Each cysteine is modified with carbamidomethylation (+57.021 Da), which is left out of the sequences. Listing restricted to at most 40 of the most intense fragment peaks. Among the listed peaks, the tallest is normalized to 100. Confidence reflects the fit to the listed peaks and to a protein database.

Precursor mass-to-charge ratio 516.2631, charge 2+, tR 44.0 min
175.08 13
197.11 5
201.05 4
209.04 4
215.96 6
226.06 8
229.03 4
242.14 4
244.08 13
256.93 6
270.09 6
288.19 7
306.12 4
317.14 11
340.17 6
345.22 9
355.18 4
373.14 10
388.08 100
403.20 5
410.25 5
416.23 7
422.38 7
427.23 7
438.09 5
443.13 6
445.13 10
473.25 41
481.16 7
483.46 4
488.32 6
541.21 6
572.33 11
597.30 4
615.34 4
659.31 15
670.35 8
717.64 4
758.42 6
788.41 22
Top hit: NEESVGAGLR, probability 0.99
Modifications: none
Cleavages seen: 8 of 9
Peak annotations:
175.08 13 y1
197.11 5 n/a
201.05 4 n/a
209.04 4 n/a
215.96 6 n/a
226.06 8 b2-H2O
229.03 4 n/a
242.14 4 n/a
244.08 13 b2
256.93 6 n/a
270.09 6 y2-H2O
288.19 7 y2
306.12 4 n/a
317.14 11 n/a
340.17 6 n/a
345.22 9 y3
355.18 4 b3-H2O
373.14 10 b3
388.08 100 n/a
403.20 5 n/a
410.25 5 n/a
416.23 7 y4
422.38 7 n/a
427.23 7 n/a
438.09 5 n/a
443.13 6 b4-NH3
445.13 10 n/a
473.25 41 y5
481.16 7 n/a
483.46 4 n/a
488.32 6 n/a
541.21 6 b5-H2O
572.33 11 y6
597.30 4 n/a
615.34 4 n/a
659.31 15 y7
670.35 8 n/a
717.64 4 n/a
758.42 6 n/a
788.41 22 y8

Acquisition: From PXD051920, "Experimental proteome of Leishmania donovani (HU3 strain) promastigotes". The sample is from Leishmania donovani. The sample: strain: HU3; material: promastigote cells; time: mid-logarithmic growth phase; medium: RPMI with 10% fetal bovine serum and hemin. The peptides result from digestion with trypsin. Acquisition instrument: LTQ Orbitrap Velos. Fragment tolerance: 0.5 m/z.